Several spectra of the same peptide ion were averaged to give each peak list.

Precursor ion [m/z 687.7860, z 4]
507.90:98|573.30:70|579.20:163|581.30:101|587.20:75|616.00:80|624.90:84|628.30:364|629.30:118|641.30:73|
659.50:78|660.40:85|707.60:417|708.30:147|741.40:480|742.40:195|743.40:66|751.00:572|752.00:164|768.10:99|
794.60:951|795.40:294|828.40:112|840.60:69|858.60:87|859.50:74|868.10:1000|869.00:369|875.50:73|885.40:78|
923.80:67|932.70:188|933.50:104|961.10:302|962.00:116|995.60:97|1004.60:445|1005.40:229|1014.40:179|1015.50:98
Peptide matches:
#1 HM[Oxidation]DDIISGEFSSGM[Oxidation]M[Oxidation]ADWANDDKK - highly likely
Theoretical neutral mass: 2747.1149 Da; Share of listed intensity explained: 73%; Bond coverage: 8 of 23; Taxon: Escherichia coli
Interpreted peaks:
507.90 → b9++
579.20 → y15+++
581.30 → b10++
624.90 → b11++
628.30 → b5+
629.30 → b5+ isotope
641.30 → y17+++
659.50 → b12-H2O++
707.60 → y12++
741.40 → b6+
742.40 → b6+ isotope
751.00 → y13++
794.60 → y14++
828.40 → b7+
868.10 → y15++
885.40 → b8+
932.70 → y16++
961.10 → y17++
995.60 → y18-H2O++
1004.60 → y18++
1014.40 → b9+
1015.50 → b9+ isotope

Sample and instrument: Sample from Escherichia coli. Precursor fragmentation: CID. Fragment m/z values are accurate only to about 0.5.